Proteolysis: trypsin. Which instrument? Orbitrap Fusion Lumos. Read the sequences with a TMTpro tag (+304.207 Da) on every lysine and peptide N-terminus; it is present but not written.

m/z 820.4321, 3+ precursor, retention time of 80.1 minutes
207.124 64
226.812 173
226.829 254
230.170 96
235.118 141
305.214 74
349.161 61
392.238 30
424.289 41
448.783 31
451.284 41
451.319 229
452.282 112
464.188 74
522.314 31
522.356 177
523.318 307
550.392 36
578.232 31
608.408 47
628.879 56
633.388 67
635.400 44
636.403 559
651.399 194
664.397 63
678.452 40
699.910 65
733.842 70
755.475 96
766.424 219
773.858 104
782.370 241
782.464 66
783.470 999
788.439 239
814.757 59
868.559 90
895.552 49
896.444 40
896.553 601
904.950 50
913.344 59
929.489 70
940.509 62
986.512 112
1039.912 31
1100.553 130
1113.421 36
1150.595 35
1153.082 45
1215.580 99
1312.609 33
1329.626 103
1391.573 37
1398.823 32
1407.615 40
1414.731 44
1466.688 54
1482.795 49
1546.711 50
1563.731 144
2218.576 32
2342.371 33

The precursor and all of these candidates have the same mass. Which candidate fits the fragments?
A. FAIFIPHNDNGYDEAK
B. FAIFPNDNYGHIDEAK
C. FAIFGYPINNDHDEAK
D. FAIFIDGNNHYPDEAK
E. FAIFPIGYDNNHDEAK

FAIFIPHNDNGYDEAK (A). Per candidate, the matched b and y ions number 19 for A, 9 for B, 9 for C, 12 for D and 11 for E.

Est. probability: 99%
Interpreted peaks:
- y1, 451.319
- y2, 522.356
- y3, 651.399
- y4, 766.424
- y5, 929.489
- y6, 986.512
- y7, 1100.553
- y8, 1215.580
- y9, 1329.626
- y10, 1466.688
- y10^2, 733.842
- y11, 1563.731
- y11^2, 782.370
- b1, 452.282
- b2, 523.318
- b3, 636.403
- b4, 783.470
- b5, 896.553
- b13^2, 904.950
- y3-H2O, 633.388
- y11-NH3, 1546.711
- y11-NH3^2, 773.858
- a1, 424.289
- a3, 608.408
- a4, 755.475
- a5, 868.559
- p-NH3^3, 814.757
- int PH-CO, 207.124
- int PH, 235.118
- int PHN, 349.161
- int PHND, 464.188
- int PHNDN, 578.232
- cleaved tag, 305.214